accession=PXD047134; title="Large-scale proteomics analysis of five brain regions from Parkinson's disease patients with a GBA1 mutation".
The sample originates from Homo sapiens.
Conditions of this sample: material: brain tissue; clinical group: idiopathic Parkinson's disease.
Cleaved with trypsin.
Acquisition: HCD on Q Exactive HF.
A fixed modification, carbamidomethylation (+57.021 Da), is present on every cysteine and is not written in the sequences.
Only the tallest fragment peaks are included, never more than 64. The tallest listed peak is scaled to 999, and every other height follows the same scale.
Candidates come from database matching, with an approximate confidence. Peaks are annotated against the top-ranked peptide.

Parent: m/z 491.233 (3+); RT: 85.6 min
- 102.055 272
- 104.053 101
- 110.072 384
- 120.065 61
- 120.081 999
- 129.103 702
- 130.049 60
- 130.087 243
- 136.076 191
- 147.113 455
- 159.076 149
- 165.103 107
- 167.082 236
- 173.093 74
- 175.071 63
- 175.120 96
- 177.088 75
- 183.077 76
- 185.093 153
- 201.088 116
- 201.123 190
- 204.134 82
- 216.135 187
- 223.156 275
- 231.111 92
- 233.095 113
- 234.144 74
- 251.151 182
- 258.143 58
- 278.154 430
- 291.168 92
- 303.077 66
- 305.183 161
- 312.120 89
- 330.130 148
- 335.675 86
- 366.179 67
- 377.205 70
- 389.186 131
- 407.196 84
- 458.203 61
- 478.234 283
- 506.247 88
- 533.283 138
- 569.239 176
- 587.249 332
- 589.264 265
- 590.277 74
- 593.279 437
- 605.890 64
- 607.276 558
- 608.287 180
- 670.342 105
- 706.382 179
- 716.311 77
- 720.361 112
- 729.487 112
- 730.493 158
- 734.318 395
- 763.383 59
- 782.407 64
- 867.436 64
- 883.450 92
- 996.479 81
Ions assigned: 102.055 a1; 104.053 imm(M); 120.081 imm(F); 129.103 y1-H2O; 130.087 y1-NH3; 147.113 y1; 173.093 EA-CO internal; 183.077 EA-H2O internal; 201.088 EA internal; 216.135 SK internal; 233.095 a2; 258.143 KE internal; 278.154 y2; 312.120 EAE-H2O internal; 330.130 EAE internal; 389.186 y3-H2O; 407.196 y3; 458.203 b4-H2O; 478.234 y4; 587.249 b5-H2O; 589.264 y5-H2O; 607.276 y5; 720.361 y6; 734.318 b6-H2O; 867.436 y7; 996.479 y8
Suggested sequence: EMSKEFIEAEMK
Match probability: 99%
Competing matches: none in contention
Molecular formula: C63H102N14O22S2; Calculated mass: 1470.6735 Da; Backbone bonds with an ion: 8 of 11; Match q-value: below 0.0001; Protein: NAD(P) transhydrogenase, mitochondrial (NNT, Q13423); Protein positions: 291-302; Protein's organism: Homo sapiens; Observed mass: 1470.677 Da; Order not fixed by the main ion series: E1-K4